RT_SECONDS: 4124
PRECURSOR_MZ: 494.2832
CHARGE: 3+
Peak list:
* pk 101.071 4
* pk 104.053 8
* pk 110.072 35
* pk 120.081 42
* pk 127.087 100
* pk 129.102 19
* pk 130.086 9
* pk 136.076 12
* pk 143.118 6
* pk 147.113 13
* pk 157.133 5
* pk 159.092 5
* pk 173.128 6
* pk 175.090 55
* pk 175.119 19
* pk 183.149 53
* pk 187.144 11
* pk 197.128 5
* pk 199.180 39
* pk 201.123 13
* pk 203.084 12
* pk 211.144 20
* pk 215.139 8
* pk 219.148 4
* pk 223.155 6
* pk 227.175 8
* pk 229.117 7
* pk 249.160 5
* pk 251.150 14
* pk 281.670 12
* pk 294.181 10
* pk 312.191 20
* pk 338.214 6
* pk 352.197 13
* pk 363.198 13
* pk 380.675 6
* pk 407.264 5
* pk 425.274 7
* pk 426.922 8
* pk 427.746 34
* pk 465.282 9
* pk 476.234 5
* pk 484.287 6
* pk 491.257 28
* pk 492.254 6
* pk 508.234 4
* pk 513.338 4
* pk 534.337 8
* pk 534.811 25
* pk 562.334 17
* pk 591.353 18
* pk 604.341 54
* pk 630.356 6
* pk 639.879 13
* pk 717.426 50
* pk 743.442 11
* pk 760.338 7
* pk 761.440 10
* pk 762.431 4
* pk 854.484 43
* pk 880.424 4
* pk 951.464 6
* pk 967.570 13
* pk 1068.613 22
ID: AMPITLHLLQSTR (prob. 0.99)
PTMs: none
Molecular formula: C65H113N19O18S
Precursor error: +3.1 ppm
Explained intensity: 67%
Cleavages seen: 10 of 12
From protein: Transcription elongation factor A protein 2 (TCEA2, Q15560)
Residues: 36-48
Taxon: Homo sapiens
Order taken from the database: A1-M2, S11-T12
Peak labels: immonium Q at 101.071, immonium M at 104.053, immonium H at 110.072, a2 at 175.090, y1 at 175.119, int(PI-28) at 183.149, int(IT-28) at 187.144, int(IT-18) at 197.128, int(LL-28) at 199.180, b2 at 203.084, int(PI) at 211.144, int(IT) at 215.139, int(LH-28) at 223.155, int(LL) at 227.175, int(LH) at 251.150, int(PIT-18) at 294.181, int(PIT) at 312.191, int(TLH) at 352.197, y3 at 363.198, int(PITL) at 425.274, y11^3 at 426.922, y7^2 at 427.746, int(ITLH) at 465.282, y8^2 at 484.287, y4 at 491.257, y9^2 at 534.811, int(PITLH) at 562.334, y10^2 at 591.353, y5 at 604.341, y11^2 at 639.879, y6 at 717.426, y7 at 854.484, y8 at 967.570, y9 at 1068.613

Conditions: Species sampled: Homo sapiens. Experimental condition: strain: VCaP; material: prostate cancer cell line. Digested with trypsin. Instrument = Q Exactive Plus; fragmentation = HCD.